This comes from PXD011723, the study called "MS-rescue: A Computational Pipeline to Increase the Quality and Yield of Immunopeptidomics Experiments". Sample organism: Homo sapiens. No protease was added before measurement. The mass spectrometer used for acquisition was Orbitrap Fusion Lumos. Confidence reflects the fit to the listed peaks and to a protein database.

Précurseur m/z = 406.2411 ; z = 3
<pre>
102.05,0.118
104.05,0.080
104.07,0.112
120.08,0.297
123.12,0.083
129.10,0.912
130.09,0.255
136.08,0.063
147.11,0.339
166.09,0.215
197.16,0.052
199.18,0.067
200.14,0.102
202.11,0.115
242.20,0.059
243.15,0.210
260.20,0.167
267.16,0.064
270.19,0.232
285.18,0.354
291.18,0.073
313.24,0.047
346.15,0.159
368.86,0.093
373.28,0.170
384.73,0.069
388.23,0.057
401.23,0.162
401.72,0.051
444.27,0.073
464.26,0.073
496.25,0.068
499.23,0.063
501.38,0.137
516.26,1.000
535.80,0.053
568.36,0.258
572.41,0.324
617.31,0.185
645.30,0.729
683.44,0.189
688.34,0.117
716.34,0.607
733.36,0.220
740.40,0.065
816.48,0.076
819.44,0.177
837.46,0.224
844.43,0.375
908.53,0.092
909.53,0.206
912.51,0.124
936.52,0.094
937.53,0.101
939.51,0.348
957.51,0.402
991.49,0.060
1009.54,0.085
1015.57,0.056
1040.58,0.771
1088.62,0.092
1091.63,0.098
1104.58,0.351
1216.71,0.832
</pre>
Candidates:
  RLMDEAKILK, near certain
Formula: C53H97N15O15S | Mass error: +0.4 ppm | Explained intensity: 59% | Protein match: Lymphokine-activated killer T-cell-originated protein kinase (PBK, Q96KB5) | Species: Homo sapiens | Neutral mass: 1215.701 Da | Residues the ladder does not order: R1-L2
Matched peaks:
147.11,y1
260.20,y2
373.28,y3
501.38,y4
572.41,y5
816.48,y7
270.19,b2
401.23,b3
516.26,b4
645.30,b5
716.34,b6
844.43,b7
957.51,b8
535.80,b9 2+
129.10,y1-H2O
130.09,y1-NH3
683.44,y6-H2O
499.23,b4-NH3
939.51,b8-H2O
242.20,a2
617.31,a5
688.34,a6
1216.71,precursor
200.14,internal-AK
102.05,imm(E)
104.05,imm(M)